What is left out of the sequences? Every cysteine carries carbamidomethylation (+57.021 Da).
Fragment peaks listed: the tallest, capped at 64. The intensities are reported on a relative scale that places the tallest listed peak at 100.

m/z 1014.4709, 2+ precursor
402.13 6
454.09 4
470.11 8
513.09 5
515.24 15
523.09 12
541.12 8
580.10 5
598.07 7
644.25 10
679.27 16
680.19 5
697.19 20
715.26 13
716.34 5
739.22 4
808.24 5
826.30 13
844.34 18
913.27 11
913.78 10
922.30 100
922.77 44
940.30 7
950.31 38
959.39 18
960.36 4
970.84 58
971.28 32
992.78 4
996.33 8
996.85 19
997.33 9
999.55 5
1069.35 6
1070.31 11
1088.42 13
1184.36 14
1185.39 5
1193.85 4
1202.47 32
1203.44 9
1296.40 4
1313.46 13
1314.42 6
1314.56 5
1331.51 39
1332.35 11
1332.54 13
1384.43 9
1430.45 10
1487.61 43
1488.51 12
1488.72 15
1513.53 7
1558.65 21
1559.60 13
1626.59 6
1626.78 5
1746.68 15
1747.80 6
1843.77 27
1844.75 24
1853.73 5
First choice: SPPGMAGVENEDEAELNLR (0.99)
Molecular formula: C83H134N24O33S
Error: +0.3 ppm
Intensity explained: 67%
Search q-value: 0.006
Protein: Nestin (NES, P48681)
Residues: 965-983
Organism: Homo sapiens
Observed mass: 2026.927 Da
Specificity: one end was not made by the enzyme
Order taken from the database: G4-M5, N17-L18
Annotation: 970.84 y18^2 | 922.77 y17^2 | 1487.61 y13 | 1331.51 y11 | 1202.47 y10 | 1843.77 y17 | 1844.75 y17 M+1 | 1558.65 y14 | 697.19 b8 | 844.34 y7 | 959.39 y8 | 679.27 b8-H2O | 515.24 y4 | 1746.68 y16 | 1184.36 b12 | 826.30 b9 | 1313.46 b13 | 715.26 y6 | 1559.60 y14 M+1 | 1088.42 y9 | 523.09 b6-H2O | 1488.51 y13 M+1 | 1332.35 y11 M+1 | 644.25 y5 | 1430.45 y12 | 1203.44 y10 M+1 | 1384.43 b14 | 541.12 b6 | 470.11 b5 | 598.07 b7 | 1513.53 b15 | 940.30 b10 | 1069.35 b11 | 1747.80 y16 M+1 | 402.13 y3 | 1626.59 b16 | 580.10 b7-H2O | 716.34 y6 M+1 | 808.24 b9-H2O | 1853.73 b18 | 513.09 a6 | 1296.40 b13-NH3 | 960.36 y8 M+1

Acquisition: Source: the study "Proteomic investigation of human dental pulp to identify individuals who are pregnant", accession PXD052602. The origin of the sample is Homo sapiens. Dental pulp from third molars of postpartum individuals (4-12 months) and control individuals was analysed by shotgun proteomics to test whether pregnancy-specific proteins can be detected. The design compares postpartum samples with nulliparous female or male controls. Experimental condition: material: dental pulp. Enzyme used for proteolysis: trypsin. The instrument was LTQ Orbitrap Elite, and the fragmentation method was CID. Expect fragment mass errors of up to 0.5 m/z.